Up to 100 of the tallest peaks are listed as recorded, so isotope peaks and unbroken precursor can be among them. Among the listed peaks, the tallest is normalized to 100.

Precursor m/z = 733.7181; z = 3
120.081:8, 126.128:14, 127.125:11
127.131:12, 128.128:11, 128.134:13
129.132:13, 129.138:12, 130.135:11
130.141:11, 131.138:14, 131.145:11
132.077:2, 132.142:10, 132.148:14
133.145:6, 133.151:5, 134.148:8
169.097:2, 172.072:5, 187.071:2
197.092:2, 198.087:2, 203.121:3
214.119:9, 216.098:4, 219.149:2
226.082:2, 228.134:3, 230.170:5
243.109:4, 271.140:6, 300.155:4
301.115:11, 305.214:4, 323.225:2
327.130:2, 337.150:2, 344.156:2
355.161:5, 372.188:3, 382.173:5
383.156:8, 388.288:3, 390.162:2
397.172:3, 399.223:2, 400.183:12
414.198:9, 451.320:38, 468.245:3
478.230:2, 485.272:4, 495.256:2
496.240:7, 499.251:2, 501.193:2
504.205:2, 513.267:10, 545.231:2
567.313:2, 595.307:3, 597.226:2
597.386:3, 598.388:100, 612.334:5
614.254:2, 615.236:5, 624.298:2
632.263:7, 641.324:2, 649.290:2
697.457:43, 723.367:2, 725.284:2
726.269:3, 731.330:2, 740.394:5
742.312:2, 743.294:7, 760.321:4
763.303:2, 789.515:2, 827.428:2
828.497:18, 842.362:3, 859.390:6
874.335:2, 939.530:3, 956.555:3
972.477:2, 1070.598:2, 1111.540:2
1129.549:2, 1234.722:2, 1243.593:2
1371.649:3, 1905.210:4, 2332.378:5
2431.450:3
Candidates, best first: {"VNGEIVQSSNTNQMVFK[TMTpro]": "secure, 99%"}
PTMs: a TMTpro tag on K17
Monoisotopic mass: 2198.1326 Da
Error: -0.1 ppm
Matched intensity: 82%
Source protein: Oxaloacetate tautomerase Fahd2a, mitochondrial (Fahd2a, B2RYW9)
Protein positions: 238-254
Organism: Rattus norvegicus
Order taken from the database: V1-N2, S9-T11
What each peak is: y2+ (598.388); y3+ (697.457); y1+ (451.320); y4+ (828.497); reporter (131.138); reporter (132.148); reporter (126.128); reporter (129.132); reporter (128.134); reporter (129.138); reporter (127.131); b4+ (400.183); reporter (128.128); internal-NGE (301.115); reporter (127.125); reporter (130.141); reporter (130.135); reporter (131.145); b5+ (513.267); reporter (132.142); internal-NGEI (414.198); b2+ (214.119); reporter (134.148); b4-NH3+ (383.156); F immonium (120.081); b5-NH3+ (496.240); b3+ (271.140); reporter (133.145); reporter (133.151); b6+ (612.334); b7+ (740.394); internal-NG (172.072); b4-H2O+ (382.173); internal-QS (216.098); internal-GEI (300.155); cleaved tag (305.214); internal-NQ (243.109); a5+ (485.272); b6-NH3+ (595.307); a4+ (372.188); y5+ (956.555); b13+ (1371.649); y5-NH3+ (939.530); internal-VQ (228.134); b7-NH3+ (723.367); b2-NH3+ (197.092); b11+ (1129.549); internal-TNQ (344.156); internal-SSNT (390.162); internal-QS-H2O (198.087); b11-H2O+ (1111.540); b5-H2O+ (495.256); y6+ (1070.598); b12+ (1243.593); internal-GE (187.071); internal-GEIV (399.223); b8+ (827.428)

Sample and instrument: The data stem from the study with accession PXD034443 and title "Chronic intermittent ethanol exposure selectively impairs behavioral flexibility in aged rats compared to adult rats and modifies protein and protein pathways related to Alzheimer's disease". Derived from Rattus norvegicus. Sample conditions: material: hippocampus; time: young adult (8 weeks old at start); tmt mix: ethanol gavage and water gavage rats; fraction: 21. The digesting enzyme was trypsin. The experiment used Q Exactive HF as its mass spectrometer.